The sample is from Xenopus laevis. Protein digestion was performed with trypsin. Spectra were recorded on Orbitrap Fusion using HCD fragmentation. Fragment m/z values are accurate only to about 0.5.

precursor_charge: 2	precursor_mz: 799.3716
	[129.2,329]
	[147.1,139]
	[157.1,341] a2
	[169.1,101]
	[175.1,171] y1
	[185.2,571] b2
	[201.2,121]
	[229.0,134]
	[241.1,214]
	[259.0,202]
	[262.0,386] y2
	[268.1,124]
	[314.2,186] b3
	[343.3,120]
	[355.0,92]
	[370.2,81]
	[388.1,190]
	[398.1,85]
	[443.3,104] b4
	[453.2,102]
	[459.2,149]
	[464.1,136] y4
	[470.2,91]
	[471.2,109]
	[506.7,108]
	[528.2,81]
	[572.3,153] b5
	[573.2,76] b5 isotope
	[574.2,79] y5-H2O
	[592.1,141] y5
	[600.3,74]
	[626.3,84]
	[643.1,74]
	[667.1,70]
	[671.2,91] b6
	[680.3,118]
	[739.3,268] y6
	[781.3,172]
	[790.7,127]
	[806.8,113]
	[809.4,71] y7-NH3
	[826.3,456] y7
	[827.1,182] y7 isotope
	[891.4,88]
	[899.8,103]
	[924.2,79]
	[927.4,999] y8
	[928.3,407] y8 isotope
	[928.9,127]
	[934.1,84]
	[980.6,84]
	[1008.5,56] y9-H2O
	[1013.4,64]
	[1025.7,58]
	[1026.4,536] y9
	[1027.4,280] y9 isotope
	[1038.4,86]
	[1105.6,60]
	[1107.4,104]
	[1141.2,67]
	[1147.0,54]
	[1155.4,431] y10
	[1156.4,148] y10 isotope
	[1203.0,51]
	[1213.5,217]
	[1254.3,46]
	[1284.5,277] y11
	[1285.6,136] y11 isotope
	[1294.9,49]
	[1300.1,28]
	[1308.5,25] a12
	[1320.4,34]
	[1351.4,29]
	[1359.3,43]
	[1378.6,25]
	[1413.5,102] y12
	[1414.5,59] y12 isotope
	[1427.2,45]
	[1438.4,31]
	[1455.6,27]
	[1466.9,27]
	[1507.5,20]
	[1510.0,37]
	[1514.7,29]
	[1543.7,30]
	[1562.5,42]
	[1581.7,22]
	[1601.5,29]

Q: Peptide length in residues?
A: Length: 14 residues.

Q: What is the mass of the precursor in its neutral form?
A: Take the m/z, subtract 1.00728, multiply what remains by 2, and you get 1596.729 Da.

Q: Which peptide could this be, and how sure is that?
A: {"ALEEEVTSFQSDSR": "99%"}